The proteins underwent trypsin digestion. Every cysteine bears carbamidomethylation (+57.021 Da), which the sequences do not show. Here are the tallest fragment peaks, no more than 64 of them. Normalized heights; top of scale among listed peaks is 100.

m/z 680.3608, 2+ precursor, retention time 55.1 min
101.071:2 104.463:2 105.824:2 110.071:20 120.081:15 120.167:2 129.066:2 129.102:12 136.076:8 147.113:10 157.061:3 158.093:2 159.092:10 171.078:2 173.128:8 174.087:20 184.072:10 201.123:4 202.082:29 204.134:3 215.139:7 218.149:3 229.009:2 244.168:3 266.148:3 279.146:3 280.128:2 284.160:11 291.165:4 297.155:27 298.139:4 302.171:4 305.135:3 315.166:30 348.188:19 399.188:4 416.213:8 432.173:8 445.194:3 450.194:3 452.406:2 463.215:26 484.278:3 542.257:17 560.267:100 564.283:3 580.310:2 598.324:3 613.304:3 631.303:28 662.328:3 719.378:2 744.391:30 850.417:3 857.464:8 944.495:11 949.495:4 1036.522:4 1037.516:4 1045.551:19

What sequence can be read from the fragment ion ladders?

With a charge of 2+, the precursor at m/z 680.3608 amounts to 1358.707 Da as a neutral molecule.

y ions, from the C-terminus, starting at water plus a proton (19.018):
y1 147.113: +128.095 = K
y2 204.134: +57.021 = G
y3 291.165: +87.031 = S
y4 348.188: +57.023 = G
y5 463.215: +115.027 = perhaps D
y6 560.267: +97.052 = P
y7 631.303: +71.036 = A
y8 744.391: +113.088 = L/I
y9 857.464: +113.073 = L/I
y10 944.495: +87.031 = S
y11 1045.551: +101.056 = T
Whole peptide (MH+) minus the last y ion: 314.16 = tentatively K + W, order unknown

b-ion series, N-terminus onward, starting at 1.007 (a proton):
b2 202.082: +201.075 = tentatively N + S, order unknown
b3 315.166: +113.084 = L/I
b4 416.213: +101.047 = T

Partial sequence: <gap 201.075>LTSLLAP<gap 115.027>GSGK. Each L may be isoleucine.

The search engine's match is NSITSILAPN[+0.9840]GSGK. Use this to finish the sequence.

- NS: calculated 201.075, observed 201.075
- N[+0.9840]: calculated 115.027, observed 115.027
Its calculated mass is 1358.704 Da, and the precursor gives 1358.707.

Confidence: 0.99
Matched peaks: {"y1": 147.113, "y2": 204.134, "y3": 291.165, "y4": 348.188, "y5": 463.215, "y6": 560.267, "y7": 631.303, "y8": 744.391, "y9": 857.464, "y10": 944.495, "y11": 1045.551, "b2": 202.082, "b3": 315.166, "b4": 416.213, "y1-H2O": 129.102, "y6-H2O": 542.257, "b2-H2O": 184.072, "b3-H2O": 297.155, "b3-NH3": 298.139, "b4-NH3": 399.188, "b6-H2O": 598.324, "a2": 174.087, "internal SI-CO": 173.128, "internal SI": 201.123, "internal IT": 215.139, "internal SIT-H2O": 284.160, "internal SIT": 302.171}